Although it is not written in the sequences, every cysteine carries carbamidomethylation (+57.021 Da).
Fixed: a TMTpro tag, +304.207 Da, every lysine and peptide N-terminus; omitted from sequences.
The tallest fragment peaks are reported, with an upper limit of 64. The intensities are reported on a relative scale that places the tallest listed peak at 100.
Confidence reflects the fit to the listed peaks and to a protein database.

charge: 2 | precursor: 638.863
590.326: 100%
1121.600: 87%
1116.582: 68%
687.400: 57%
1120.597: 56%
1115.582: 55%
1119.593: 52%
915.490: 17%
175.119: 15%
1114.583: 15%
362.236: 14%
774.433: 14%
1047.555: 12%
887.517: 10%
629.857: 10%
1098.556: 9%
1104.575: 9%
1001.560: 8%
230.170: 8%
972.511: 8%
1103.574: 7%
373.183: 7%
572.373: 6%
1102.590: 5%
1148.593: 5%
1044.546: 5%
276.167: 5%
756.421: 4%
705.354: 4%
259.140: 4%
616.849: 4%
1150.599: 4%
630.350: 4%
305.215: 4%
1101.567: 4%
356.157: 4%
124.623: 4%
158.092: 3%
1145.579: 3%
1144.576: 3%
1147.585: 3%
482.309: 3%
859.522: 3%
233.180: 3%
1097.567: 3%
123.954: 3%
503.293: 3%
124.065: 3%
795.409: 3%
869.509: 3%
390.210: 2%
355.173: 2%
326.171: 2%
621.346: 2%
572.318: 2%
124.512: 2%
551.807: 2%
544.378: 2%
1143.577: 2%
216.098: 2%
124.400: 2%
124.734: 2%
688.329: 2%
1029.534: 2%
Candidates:
- GPLDSLNTR	very high
Modified residues: only the fixed ones
Molecular formula: C48[13C]7H94N14[15N]2O18
Backbone bonds with an ion: 7 of 8
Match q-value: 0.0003
Cleavage: one end was not made by the enzyme
Peak labels:
y1 +R 175.119
y2 +T 276.167
y3 +N 390.210
y4 +L 503.293
y5 +S 590.326
y6 +D 705.354
y8 +PL 915.490
b1 +G 362.236
b3 +PL 572.373
b4 +D 687.400
b5 +S 774.433
b6 +L 887.517
b7 +N 1001.560
y1-17 158.092
y2-17 259.140
y3-17 373.183
y5-18 572.318
y6-17 688.329
b5-18 756.421
b6-18 869.509
a3 544.378
a6 859.522
parent-18^2 629.857
parent-17^2 630.350
internal PLD 326.171
tag ion 305.215

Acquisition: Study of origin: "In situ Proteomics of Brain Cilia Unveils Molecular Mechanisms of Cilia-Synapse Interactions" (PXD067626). Sample species: Mus musculus. Sample details: extract: streptavidin-enriched biotinylated proteins; fraction: fraction 6. The protease here was trypsin. Fragmentation: HCD.